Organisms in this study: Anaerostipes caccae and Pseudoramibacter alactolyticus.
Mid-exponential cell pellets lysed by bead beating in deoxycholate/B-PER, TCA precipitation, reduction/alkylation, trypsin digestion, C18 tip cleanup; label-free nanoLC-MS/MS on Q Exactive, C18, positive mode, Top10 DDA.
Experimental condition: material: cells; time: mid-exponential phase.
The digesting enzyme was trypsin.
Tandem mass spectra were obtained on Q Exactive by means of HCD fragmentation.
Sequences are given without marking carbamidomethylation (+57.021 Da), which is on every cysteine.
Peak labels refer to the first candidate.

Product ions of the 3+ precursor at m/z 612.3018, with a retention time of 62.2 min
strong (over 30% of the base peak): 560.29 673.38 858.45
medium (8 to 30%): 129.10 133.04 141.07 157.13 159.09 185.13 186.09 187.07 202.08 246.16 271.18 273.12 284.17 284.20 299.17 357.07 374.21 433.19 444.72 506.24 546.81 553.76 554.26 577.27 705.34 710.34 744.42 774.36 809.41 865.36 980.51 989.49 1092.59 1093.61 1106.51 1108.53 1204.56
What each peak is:
246.16  y2 +AR
374.21  y3 +Q
560.29  y4 +W
673.38  y5 +I
744.42  y6 +A
858.45  y7 +N
989.49  y8 +M
187.07  b2 +AD
299.17  NAI internal
159.09  imm(W)
Suggested sequence: ADSPLFNTMNAIWQAR
Posterior probability: 0.99
Modifications: none; Molecular formula: C81H123N23O24S; Calculated mass: 1833.8832 Da; Explained intensity: 38%; Bonds covered: 8 of 15; Organism: Pseudoramibacter alactolyticus; Observed mass: 1833.884 Da; Stretches of unproven order: A1-D2, S3-T8, A15-R16